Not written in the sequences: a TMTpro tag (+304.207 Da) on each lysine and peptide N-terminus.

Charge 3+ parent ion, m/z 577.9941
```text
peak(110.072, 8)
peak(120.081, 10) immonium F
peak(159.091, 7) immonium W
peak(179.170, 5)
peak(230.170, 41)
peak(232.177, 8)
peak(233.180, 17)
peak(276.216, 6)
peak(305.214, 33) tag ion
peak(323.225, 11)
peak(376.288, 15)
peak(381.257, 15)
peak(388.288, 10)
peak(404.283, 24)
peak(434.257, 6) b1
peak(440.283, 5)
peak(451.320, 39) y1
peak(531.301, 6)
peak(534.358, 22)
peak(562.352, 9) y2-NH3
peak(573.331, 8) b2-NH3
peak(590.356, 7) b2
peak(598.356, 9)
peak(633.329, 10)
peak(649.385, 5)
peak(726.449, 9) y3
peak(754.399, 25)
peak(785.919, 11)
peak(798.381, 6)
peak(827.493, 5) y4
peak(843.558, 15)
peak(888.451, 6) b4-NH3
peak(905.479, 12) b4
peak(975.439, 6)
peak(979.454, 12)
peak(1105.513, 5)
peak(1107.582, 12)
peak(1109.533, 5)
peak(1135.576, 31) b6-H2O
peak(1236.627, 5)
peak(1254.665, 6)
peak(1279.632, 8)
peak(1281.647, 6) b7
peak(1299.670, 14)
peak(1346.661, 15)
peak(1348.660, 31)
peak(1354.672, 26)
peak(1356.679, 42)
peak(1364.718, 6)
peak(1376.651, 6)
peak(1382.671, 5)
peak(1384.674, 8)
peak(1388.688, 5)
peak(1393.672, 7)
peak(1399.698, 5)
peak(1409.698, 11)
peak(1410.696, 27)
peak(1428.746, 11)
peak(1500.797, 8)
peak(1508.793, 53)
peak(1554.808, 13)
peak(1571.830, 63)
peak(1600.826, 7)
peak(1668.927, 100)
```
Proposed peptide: ERWETFQK
Estimated confidence: firm, 98%
Other candidates: none
Theoretical neutral mass: 1730.9601 Da
Organism: Mus musculus
Precursor neutral mass: 1730.960 Da
Stretches of unproven order: W3-E4, F6-Q7

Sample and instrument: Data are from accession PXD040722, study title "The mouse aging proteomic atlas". organism=Mus musculus. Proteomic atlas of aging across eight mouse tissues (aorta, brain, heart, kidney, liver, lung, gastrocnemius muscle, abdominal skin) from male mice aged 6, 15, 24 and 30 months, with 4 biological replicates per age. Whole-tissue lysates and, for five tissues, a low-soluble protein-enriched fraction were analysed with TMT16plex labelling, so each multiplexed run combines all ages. Sample conditions: strain: C57BL/6J; genotype: wild type; mixed in run: ages 6, 15, 24 and 30 months. Enzymatic digestion was performed using trypsin. The data come from Orbitrap Fusion Lumos.